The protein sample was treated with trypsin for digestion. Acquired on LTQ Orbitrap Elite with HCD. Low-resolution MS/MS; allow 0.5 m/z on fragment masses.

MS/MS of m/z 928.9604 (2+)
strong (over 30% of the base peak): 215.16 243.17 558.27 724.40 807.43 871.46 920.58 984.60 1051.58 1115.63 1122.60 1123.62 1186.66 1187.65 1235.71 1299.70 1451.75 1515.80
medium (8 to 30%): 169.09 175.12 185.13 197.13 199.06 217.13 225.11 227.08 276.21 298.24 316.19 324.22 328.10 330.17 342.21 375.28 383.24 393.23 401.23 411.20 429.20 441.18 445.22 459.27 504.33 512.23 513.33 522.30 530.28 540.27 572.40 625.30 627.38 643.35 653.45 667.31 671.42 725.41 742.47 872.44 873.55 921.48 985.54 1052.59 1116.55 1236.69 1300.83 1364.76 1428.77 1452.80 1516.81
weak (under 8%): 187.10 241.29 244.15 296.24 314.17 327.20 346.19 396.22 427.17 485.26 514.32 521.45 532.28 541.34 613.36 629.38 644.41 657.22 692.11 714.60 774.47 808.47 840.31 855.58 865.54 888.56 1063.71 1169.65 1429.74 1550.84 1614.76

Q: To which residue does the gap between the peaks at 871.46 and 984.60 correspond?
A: With a residue mass of 113.08, leucine or isoleucine (L/I) matches the gap of 113.14.

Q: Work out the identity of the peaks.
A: 175.12: y1, 276.21: y2, 375.28: y3, 504.33: y4, 667.31: y5, 724.40: y6, 871.46: y7, 984.60: y8, 1115.63: y9, 1186.66: y10, 1299.70: y11, 1428.77: y12, 1515.80: y13, 1614.76: y14, 243.17: b2, 342.21: b3, 429.20: b4, 558.27: b5, 671.42: b6, 742.47: b7, 1169.65: y10-17, 225.11: b2-18, 324.22: b3-18, 411.20: b4-18, 540.27: b5-18, 653.45: b6-18, 215.16: a2, 314.17: a3, 401.23: a4, 530.28: a5, 643.35: a6, 714.60: a7, 725.41: y6 iso1, 872.44: y7 iso1, 985.54: y8 iso1, 1116.55: y9 iso1, 1187.65: y10 iso1, 1300.83: y11 iso1, 1429.74: y12 iso1, 1516.81: y13 iso1

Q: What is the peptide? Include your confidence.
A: ELVSEIAMLM[Oxidation]GYEVTR (confidence 98%)